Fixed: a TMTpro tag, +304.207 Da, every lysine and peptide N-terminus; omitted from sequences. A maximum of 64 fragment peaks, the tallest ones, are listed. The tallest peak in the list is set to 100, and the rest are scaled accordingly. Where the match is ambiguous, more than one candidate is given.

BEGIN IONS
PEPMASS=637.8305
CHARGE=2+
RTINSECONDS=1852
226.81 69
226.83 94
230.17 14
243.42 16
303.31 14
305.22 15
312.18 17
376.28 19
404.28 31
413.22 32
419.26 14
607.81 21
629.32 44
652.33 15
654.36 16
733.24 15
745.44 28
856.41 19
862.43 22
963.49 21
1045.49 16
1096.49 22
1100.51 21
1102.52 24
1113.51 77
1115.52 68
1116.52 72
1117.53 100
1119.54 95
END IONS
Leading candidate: NWQETHR - probable, 90%
Chemical formula: C49[13C]7H84N16[15N]2O16
Mass error: -1.9 ppm
Intensity explained: 19%
Backbone bonds with an ion: 3 of 6
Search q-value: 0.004
Protein match: Uncharacterized protein (Bd2852, Q6MJC8)
Position in protein: 145-151
Species: Bdellovibrio bacteriovorus
Observed mass: 1273.646 Da
Peak annotations:
| m/z | ion |
|---|---|
| 305.22 | intact tag |
| 312.18 | y2 |
| 413.22 | y3 |
| 419.26 | b1 |
| 629.32 | precursor-NH3^2+ |
| 652.33 | y5-H2O |
| 856.41 | y6 |
| 862.43 | b4 |
| 963.49 | b5 |

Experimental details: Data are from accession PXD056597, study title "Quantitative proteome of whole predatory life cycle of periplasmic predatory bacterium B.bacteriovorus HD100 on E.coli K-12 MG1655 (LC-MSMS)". Organism of origin: Bdellovibrio bacteriovorus HD100. The sample: strain: HD100 and K-12 MG1655; material: cell pellet; genotype: wild type; medium: Ca/HEPES buffer. The digestion used trypsin. The instrument used was Orbitrap Fusion Lumos.